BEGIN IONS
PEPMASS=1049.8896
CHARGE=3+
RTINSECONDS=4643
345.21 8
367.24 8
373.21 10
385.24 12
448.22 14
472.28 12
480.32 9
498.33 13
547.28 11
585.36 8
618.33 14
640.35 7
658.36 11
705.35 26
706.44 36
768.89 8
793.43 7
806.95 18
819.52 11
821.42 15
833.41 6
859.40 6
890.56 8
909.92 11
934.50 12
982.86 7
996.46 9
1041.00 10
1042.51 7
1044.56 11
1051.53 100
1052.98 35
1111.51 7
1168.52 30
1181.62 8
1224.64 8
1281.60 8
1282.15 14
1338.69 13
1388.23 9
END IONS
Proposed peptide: TTGIVLDSGDGVTHT[-18.0106]VPIYEGYALPHAILR (prob. 0.10); or TTGIVLDSGDGVT[-18.0106]HTVPIYEGYALPHAILR (prob. 0.10); or TTGIVLDS[-18.0106]GDGVTHTVPIYEGYALPHAILR (prob. 0.10); or TTGIVLDSGD[-18.0106]GVTHTVPIYEGYALPHAILR (prob. 0.05)
Too few site-determining ions to place the modification firmly.
Peak identities, assuming the first: 706.44 = y6, 819.52 = y7, 890.56 = y8, 806.95 = y14(2+), 1224.64 = y23(2+), 1282.15 = y24(2+), 1388.23 = y26(2+), 373.21 = b4, 472.28 = b5, 585.36 = b6, 345.21 = y6-17(2+)

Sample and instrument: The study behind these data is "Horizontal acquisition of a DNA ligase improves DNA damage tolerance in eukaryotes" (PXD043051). Source organism: Adineta vaga. Experimental condition: material: whole animal soluble protein extract. Protein cleavage by trypsin. The mass spectrometer used for acquisition was timsTOF Pro.